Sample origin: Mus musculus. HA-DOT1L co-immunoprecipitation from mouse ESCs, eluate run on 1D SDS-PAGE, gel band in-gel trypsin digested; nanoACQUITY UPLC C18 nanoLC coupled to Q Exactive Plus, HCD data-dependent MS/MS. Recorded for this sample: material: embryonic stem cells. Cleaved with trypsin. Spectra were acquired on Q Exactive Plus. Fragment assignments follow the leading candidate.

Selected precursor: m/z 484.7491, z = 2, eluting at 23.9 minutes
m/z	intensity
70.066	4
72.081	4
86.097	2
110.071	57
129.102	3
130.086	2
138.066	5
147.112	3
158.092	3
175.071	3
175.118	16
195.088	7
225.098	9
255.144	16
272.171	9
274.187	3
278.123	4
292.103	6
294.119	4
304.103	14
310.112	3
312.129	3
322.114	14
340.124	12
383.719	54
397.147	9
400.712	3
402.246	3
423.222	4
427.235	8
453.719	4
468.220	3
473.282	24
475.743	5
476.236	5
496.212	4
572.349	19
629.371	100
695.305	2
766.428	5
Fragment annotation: 175.12 y1 | 274.19 y2 | 402.25 y3 | 473.28 y4 | 572.35 y5 | 629.37 y6 | 766.43 y7 | 383.72 y7^2 | 427.24 y8^2 | 340.12 b3 | 397.15 b4 | 496.21 b5 | 695.31 b7 | 158.09 y1-NH3 | 322.11 b3-H2O | 175.07 a2 | 312.13 a3 | 468.22 a5 | 475.74 prec-H2O^2 | 476.24 prec-NH3^2 | 195.09 internal-HG | 225.10 internal-SH | 72.08 imm. V | 110.07 imm. H
Proposed peptide: DSHGVAQVR, very high
Theoretical neutral mass: 967.4835 Da | Mass error: +0.1 ppm | Bond coverage: 8 of 8 | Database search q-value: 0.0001 | Protein: Small ribosomal subunit protein uS15 (Rps13, P62301) | Location: 56-64 | Organism: Mus musculus | Precursor neutral mass: 967.484 Da